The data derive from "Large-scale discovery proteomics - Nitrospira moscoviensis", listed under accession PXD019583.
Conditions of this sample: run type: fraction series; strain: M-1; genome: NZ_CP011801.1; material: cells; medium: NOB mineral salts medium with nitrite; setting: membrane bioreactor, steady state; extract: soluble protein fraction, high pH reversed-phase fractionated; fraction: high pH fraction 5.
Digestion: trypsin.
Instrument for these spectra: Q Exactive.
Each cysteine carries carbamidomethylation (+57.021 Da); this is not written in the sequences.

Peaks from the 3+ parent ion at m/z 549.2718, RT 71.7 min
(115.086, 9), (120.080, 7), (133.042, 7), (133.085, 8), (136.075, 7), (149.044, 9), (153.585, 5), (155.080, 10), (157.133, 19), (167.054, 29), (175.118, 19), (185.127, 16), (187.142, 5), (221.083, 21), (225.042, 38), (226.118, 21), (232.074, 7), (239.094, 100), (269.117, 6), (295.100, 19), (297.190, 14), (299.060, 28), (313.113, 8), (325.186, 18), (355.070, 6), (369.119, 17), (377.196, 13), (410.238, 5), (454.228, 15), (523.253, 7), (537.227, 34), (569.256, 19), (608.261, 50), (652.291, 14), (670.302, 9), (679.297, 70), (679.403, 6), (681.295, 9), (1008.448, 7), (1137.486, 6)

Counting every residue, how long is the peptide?
The peptide is 16 residues long.

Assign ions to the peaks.
679.297: y6
608.261: y5
537.227: y4
226.118: APG internal
157.133: a2
569.256: y10++
175.118: y1
325.186: PGAV internal
185.127: b2
454.228: PGAVE internal
377.196: y3
1008.448: y9
133.042: imm. C(cam)
1137.486: y10
269.117: y4++
410.238: b5

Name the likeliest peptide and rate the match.
IAPGAVEDTLAACMAR
Confidence in the match: 0.99

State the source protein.
Lipoprotein (NITMOv2_4012, A0A0K2GHH9), residues 48 to 63.

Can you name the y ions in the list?
y1, y3, y4, y5, y6, y9 and y10.

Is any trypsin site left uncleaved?
No site was missed.

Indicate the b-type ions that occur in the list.
b2 and b5.